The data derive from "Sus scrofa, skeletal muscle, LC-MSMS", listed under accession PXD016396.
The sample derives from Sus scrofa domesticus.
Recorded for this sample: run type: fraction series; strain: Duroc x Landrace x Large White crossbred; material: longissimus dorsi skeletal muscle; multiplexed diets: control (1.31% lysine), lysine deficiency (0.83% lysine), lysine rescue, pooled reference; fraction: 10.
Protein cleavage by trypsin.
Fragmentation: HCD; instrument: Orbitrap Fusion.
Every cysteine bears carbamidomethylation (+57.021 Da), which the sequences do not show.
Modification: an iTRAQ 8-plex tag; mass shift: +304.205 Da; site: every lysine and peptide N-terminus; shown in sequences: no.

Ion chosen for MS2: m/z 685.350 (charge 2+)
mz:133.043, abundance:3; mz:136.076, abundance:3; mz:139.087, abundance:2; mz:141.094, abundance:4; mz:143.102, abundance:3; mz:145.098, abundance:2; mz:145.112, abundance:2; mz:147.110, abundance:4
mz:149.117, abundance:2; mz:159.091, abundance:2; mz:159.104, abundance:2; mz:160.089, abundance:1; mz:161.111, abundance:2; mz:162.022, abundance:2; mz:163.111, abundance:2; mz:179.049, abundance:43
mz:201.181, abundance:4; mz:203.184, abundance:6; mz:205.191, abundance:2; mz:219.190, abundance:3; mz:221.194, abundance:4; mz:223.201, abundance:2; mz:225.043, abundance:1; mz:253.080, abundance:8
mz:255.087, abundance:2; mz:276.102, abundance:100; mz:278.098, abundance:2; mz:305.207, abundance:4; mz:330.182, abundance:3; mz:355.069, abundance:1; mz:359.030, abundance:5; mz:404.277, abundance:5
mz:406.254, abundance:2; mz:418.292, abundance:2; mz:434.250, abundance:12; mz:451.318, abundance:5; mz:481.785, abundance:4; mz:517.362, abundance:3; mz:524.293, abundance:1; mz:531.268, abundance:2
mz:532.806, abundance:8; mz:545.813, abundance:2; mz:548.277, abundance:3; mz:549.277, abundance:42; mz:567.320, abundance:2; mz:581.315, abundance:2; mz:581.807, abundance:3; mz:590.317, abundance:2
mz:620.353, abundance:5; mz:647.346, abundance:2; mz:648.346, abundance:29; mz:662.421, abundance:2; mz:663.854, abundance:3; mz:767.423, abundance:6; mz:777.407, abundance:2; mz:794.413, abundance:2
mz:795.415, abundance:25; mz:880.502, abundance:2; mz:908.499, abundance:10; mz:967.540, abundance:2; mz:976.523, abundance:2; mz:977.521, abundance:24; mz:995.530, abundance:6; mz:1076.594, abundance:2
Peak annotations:
133.043 Imm-C(cam)
179.049 y1
276.102 y2
406.254 a1
434.250 b1
531.268 b2-H2O
549.277 b2
620.353 a3
648.346 b3
767.423 a4
777.407 b4-H2O
795.415 b4
880.502 a5
908.499 b5
967.540 a6
977.521 b6-H2O
995.530 b6
1076.594 b7-H2O
Potential peptides: {"EDVFLSVPC": "firm, 99%"}
Modified residues: only the fixed ones | Formula: C54[13C]7H96N13[15N]O19S | Cleavages seen: 8 of 8 | Measured neutral mass: 1368.685 Da | Termini: one end was not made by the enzyme | Residues the ladder does not order: none